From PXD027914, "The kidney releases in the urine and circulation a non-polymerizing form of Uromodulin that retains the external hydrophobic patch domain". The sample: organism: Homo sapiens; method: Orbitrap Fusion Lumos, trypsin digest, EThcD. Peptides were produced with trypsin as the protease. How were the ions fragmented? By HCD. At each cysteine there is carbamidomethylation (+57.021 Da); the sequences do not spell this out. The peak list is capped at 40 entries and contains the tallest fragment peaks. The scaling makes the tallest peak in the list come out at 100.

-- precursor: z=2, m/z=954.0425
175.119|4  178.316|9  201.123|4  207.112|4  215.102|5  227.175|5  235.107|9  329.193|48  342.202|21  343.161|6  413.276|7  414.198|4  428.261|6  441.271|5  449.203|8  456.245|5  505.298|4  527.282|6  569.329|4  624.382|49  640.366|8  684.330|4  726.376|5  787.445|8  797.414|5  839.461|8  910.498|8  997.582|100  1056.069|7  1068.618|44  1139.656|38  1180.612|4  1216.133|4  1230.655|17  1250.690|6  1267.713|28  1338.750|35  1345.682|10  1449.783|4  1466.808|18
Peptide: LLDVQAQAAPLYPVVPGR (confident, 99%)
Mods: none; Theoretical neutral mass: 1906.0676 Da
Fragment assignments: 175.119 [y1]; 215.102 [internal DV]; 227.175 [b2]; 329.193 [y3]; 342.202 [b3]; 343.161 [internal DVQ]; 413.276 [a4]; 414.198 [internal DVQA]; 428.261 [y4]; 441.271 [b4]; 456.245 [internal LDVQ]; 569.329 [b5]; 624.382 [y6]; 640.366 [b6]; 787.445 [y7]; 839.461 [b8]; 910.498 [b9]; 997.582 [y9]; 1068.618 [y10]; 1139.656 [y11]; 1250.690 [y12-NH3]; 1267.713 [y12]; 1338.750 [y13]; 1449.783 [y14-NH3]; 1466.808 [y14]